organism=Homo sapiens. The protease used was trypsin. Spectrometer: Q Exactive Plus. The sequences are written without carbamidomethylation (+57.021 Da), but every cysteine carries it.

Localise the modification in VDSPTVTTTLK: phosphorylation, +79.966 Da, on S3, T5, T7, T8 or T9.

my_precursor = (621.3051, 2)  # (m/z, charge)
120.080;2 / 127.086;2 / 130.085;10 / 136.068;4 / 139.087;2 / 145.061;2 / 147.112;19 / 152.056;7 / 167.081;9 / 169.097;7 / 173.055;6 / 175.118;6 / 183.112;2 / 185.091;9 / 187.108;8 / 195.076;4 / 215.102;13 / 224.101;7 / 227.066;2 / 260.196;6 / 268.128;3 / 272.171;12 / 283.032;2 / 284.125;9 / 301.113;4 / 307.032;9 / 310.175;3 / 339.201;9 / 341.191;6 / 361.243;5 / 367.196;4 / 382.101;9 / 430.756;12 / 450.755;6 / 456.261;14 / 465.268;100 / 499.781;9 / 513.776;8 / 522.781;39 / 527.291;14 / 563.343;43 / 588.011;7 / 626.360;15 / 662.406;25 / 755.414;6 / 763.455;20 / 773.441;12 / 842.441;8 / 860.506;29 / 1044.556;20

A modification at S3 accounts for y8++ at 430.756, y7 at 763.455 and y8 at 860.506, whereas one at T5 does not. The modification must be on S3, not on T7, to fit y5 at 563.343, y6 at 662.406 and y8 at 860.506. Modification at S3 explains y5 at 563.343, y6 at 662.406 and y8 at 860.506; modification at T8 does not. It is on S3, making the peptide VDS(+79.97)PTVTTTLK.

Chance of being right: 99%
Labelled peaks:
130.09,y1-NH3
147.11,y1
187.11,a2
215.10,b2
260.20,y2
283.03,internal-DS(+79.97)
284.13,b3-H3PO4
361.24,y3
382.10,b3
430.76,y8++
465.27,y9-H3PO4++
522.78,y10-H3PO4++
563.34,y5
662.41,y6
763.46,y7
860.51,y8
1044.56,y10-H3PO4